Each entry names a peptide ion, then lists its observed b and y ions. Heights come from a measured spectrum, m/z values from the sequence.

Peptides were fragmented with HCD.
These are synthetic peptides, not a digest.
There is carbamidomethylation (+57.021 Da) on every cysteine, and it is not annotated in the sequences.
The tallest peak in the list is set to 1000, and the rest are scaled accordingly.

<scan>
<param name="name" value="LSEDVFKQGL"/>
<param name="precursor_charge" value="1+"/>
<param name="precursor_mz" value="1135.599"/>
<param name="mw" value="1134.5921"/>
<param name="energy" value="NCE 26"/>
<moz>317.182 445.193 445.277 544.261 592.345 806.441 819.425 935.483 947.483 1004.505 1022.515</moz>
<int>46 139 541 308 398 89 311 50 1000 219 64</int>
<ann>"y3" "b4" "y4" "b5" "y5" "y7" "b7" "y8" "b8" "b9" "y9"</ann>
</scan>

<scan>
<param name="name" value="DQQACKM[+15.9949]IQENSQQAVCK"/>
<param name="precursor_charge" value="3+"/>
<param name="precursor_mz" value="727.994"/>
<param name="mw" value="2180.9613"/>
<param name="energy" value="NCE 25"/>
<moz>147.113 244.093 307.143 366.161 367.187 372.151 406.212 410.703 439.678 443.188 467.724 477.249 496.220 532.245 560.250 596.275 603.219 605.308 624.771 652.817 681.792 725.308 731.314 733.366 789.338 790.382 820.398 853.367 870.397 878.349 888.886 905.916 934.441 938.420 969.945 991.434 1018.435 1063.484 1119.492 1191.542 1248.535 1362.578</moz>
<int>205 1000 882 29 34 525 318 67 364 331 98 406 231 56 375 124 121 325 287 28 123 232 174 283 35 202 471 152 438 316 262 817 595 123 606 358 27 631 151 199 73 31</int>
<ann>"y1" "b2" "y2" "b6^2" "y6^2" "b3" "y3" "y7^2" "b7^2" "b4" "y8^2" "y4" "b8^2" "y9^2" "b9^2" "y10^2" "b5" "y5" "b10^2" "y11^2" "b11^2" "b12^2" "b6" "y6" "b13^2" "y13^2" "y7" "b14^2" "y14^2" "b7" "b15^2" "y15^2" "y8" "b16^2" "y16^2" "b8" "b17^2" "y9" "b9" "y10" "b10" "b11"</ann>
</scan>

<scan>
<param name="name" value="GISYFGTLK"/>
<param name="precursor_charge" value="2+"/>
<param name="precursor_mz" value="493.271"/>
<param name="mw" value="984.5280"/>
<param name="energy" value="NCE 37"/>
<moz>147.113 171.113 258.145 260.197 361.245 418.266 565.334 728.398 815.430</moz>
<int>549 675 136 457 239 581 1000 286 906</int>
<ann>"y1" "b2" "b3" "y2" "y3" "y4" "y5" "y6" "y7"</ann>
</scan>

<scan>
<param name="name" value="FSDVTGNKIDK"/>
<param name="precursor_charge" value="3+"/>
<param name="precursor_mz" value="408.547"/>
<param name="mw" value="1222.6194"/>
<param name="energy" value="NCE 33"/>
<moz>147.113 188.116 235.108 262.140 337.695 350.135 375.224 388.219 437.753 495.267 503.319 538.783 617.362 674.383 775.431 874.499 989.526</moz>
<int>271 56 97 266 53 78 188 367 144 81 99 113 93 545 1000 138 12</int>
<ann>"y1" "y3^2" "b2" "y2" "y6^2" "b3" "y3" "y7^2" "y8^2" "y9^2" "y4" "y10^2" "y5" "y6" "y7" "y8" "y9"</ann>
</scan>

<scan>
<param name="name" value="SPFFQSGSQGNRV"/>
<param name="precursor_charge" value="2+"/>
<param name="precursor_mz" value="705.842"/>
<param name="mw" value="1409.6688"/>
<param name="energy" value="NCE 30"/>
<moz>185.092 274.187 332.160 388.230 445.252 466.731 479.229 540.265 573.310 607.287 613.799 647.302 660.342 662.326 694.320 717.364 751.341 804.396 838.373 932.454 966.432 1079.523 1226.591</moz>
<int>447 33 630 37 160 22 202 21 81 114 16 23 116 164 26 435 11 1000 4 781 6 615 280</int>
<ann>"b2" "y2" "b3" "y3" "y4" "y9^2" "b4" "y10^2" "y5" "b5" "y11^2" "b12^2" "y6" "y12^2" "b6" "y7" "b7" "y8" "b8" "y9" "b9" "y10" "y11"</ann>
</scan>

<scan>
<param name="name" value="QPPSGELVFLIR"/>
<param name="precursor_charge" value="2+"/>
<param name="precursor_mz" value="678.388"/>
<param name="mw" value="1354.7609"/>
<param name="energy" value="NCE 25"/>
<moz>175.119 226.119 288.203 401.287 410.203 548.355 565.832 614.358 647.424 760.508 889.551 946.572 1033.604 1130.657</moz>
<int>149 40 138 164 7 484 1000 106 277 282 118 176 124 567</int>
<ann>"y1" "b2" "y2" "y3" "b4" "y4" "y10^2" "y11^2" "y5" "y6" "y7" "y8" "y9" "y10"</ann>
</scan>

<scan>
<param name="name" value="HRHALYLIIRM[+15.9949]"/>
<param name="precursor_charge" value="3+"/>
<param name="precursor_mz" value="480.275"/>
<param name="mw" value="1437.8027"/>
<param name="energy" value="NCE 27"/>
<moz>166.053 216.117 251.635 274.665 308.177 322.154 331.207 389.709 412.739 435.238 446.251 502.263 502.793 548.323 573.329 615.347 637.386 661.407 778.411 824.470 891.495 937.554</moz>
<int>323 47 434 61 1000 74 48 969 40 515 721 259 154 916 39 412 51 642 312 527 127 69</int>
<ann>"y1" "b3^2" "b4^2" "y4^2" "b5^2" "y2" "y5^2" "b6^2" "y6^2" "y3" "b7^2" "b4" "b8^2" "y4" "y9^2" "b5" "b10^2" "y5" "b6" "y6" "b7" "y7"</ann>
</scan>

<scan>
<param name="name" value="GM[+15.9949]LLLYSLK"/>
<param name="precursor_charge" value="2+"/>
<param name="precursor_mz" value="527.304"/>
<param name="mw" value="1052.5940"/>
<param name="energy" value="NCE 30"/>
<moz>147.113 205.064 260.197 318.148 347.229 431.232 498.794 510.292 544.316 623.376 736.460 849.544</moz>
<int>212 1000 104 463 311 108 43 441 23 685 674 914</int>
<ann>"y1" "b2" "y2" "b3" "y3" "b4" "y8^2" "y4" "b5" "y5" "y6" "y7"</ann>
</scan>

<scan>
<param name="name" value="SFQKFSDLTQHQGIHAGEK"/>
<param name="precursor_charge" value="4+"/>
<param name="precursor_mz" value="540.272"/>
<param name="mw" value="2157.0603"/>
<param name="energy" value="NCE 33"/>
<moz>147.113 235.108 271.140 326.170 327.682 333.177 363.166 402.539 404.214 440.234 477.240 488.752 491.261 502.244 539.939 541.273 552.781 556.609 599.308 603.305 609.304 628.311 638.330 641.994 659.847 671.326 691.017 711.378 717.360 724.352 752.863 760.876 809.405 834.410 839.437 840.389 898.458 953.473 976.496</moz>
<int>586 527 238 68 73 396 141 114 584 198 96 1000 149 122 260 387 82 71 422 797 94 90 267 98 466 247 81 736 344 83 365 698 154 793 364 631 177 106 359</int>
<ann>"y1" "b2" "y5^2" "y9^3" "y6^2" "y3" "b3" "y11^3" "y4" "y12^3" "b8^2" "y9^2" "b4" "b13^3" "b14^3" "y5" "y10^2" "y15^3" "y16^3" "y11^2" "b16^3" "b17^3" "b5" "y17^3" "y12^2" "b18^3" "y18^3" "y7" "y13^2" "b12^2" "b13^2" "y14^2" "b14^2" "y15^2" "y8" "b7" "y16^2" "b8" "y9"</ann>
</scan>